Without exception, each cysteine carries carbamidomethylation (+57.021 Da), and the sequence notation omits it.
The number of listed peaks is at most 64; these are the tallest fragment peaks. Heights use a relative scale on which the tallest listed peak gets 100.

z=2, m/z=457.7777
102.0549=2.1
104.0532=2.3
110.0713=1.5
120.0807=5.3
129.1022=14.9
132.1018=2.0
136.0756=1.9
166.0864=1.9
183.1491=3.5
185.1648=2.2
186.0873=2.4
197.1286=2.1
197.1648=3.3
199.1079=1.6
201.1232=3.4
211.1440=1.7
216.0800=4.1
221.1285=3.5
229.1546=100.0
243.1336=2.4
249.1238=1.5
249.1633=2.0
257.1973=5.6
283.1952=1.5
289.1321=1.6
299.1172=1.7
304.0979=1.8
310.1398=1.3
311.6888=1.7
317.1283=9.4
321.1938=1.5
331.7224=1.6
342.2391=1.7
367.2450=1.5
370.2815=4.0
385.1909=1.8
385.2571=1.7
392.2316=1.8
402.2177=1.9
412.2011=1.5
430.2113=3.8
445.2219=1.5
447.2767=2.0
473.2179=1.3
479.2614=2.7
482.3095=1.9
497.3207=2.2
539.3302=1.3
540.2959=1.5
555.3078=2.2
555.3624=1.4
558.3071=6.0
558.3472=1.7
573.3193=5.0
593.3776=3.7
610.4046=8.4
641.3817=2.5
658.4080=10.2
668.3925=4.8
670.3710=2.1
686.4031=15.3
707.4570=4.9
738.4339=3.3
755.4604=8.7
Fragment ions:
132.1018 → y1
229.1546 → y2
342.2391 → y3
257.1973 → b2
385.2571 → b3
573.3193 → b5
686.4031 → b6
392.2316 → b7^2
211.1440 → y2-18
367.2450 → b3-18
555.3078 → b5-18
668.3925 → b6-18
658.4080 → a6
186.0873 → internal QG
317.1283 → internal QGM
430.2113 → internal QGML
445.2219 → internal KQGM
104.0532 → immonium M
Possible identities:
- KKQGMLPL	0.98
Modified residues: none; Theoretical neutral mass: 913.5419 Da; Mass error: -1.2 ppm; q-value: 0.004; Protein's organism: Caenorhabditis elegans; Observed mass: 913.541 Da; Residues the ladder does not order: G4-M5

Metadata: Taxonomy: Caenorhabditis elegans. For digestion, chymotrypsin was used.